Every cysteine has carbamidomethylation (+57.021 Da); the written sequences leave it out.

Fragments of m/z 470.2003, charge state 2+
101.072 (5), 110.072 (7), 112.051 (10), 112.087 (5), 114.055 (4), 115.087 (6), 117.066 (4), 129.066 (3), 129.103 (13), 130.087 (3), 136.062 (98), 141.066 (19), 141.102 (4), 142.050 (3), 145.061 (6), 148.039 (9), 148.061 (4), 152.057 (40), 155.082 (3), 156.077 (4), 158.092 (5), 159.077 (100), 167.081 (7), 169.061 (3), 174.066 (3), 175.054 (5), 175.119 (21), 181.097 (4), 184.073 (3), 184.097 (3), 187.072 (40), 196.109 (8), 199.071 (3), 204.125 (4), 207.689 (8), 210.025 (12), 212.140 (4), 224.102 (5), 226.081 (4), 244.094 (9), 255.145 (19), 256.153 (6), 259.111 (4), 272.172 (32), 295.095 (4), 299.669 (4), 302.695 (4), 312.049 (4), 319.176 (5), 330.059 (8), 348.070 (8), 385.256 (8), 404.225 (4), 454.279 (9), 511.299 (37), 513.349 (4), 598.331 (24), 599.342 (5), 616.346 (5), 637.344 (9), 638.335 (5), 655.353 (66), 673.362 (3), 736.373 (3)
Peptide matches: {"DAGSGS[Phospho]LPR": 0.99}
PTMs: phosphorylation on S6
Elemental formula: C34H59N12O17P
Monoisotopic mass: 938.3859 Da
Precursor mass error: +0.2 ppm
Matched intensity: 52%
Source protein: CAP-Gly domain-containing protein (NCU07400, Q7S1L4)
Measured neutral mass: 938.386 Da
Residues the ladder does not order: D1-A2, S4-S6
Identified fragments: 175.119: y1+, 272.172: y2+, 385.256: y3+, 187.072: b2+, 244.094: b3+, 158.092: y1-NH3+, 255.145: y2-NH3+, 454.279: y4-H3PO4+, 511.299: y5-H3PO4+, 256.153: y5-H3PO4++, 598.331: y6-H3PO4+, 299.669: y6-H3PO4++, 655.353: y7-H3PO4+, 169.061: b2-H2O+, 226.081: b3-H2O+, 159.077: a2+, 101.072: internal AG-CO, 117.066: internal GS-CO, 129.066: internal AG, 145.061: internal GS, 112.087: immonium R-NH3

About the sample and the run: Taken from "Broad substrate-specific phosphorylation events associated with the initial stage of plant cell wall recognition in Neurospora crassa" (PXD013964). The analysed material came from Neurospora crassa. Proteins were digested with trypsin. The spectra were recorded on Q Exactive.